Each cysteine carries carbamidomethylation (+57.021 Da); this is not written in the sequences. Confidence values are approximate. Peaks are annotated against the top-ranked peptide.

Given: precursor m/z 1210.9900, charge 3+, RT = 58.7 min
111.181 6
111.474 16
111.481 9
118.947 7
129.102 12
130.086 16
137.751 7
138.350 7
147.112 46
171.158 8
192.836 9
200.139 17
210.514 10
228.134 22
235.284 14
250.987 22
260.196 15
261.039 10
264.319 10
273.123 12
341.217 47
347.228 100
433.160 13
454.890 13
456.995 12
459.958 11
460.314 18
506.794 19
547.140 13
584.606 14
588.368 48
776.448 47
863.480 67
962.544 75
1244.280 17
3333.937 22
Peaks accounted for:
y1-H2O+ 129.102
y1-NH3+ 130.086
y1+ 147.112
internal-NI-CO 200.139
internal-NI 228.134
y2+ 260.196
internal-NIL 341.217
y3+ 347.228
y4+ 460.314
y6+ 588.368
y8+ 776.448
y9+ 863.480
y10+ 962.544
Candidate peptides:
1. (+42.01)-TKNILIATGSEVTPFPGITIDEDTIVSSTGALSLK | about even, 55%
Neutral mass: 3629.948 Da

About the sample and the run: Species of origin: Homo sapiens. Fragmentation was carried out by HCD.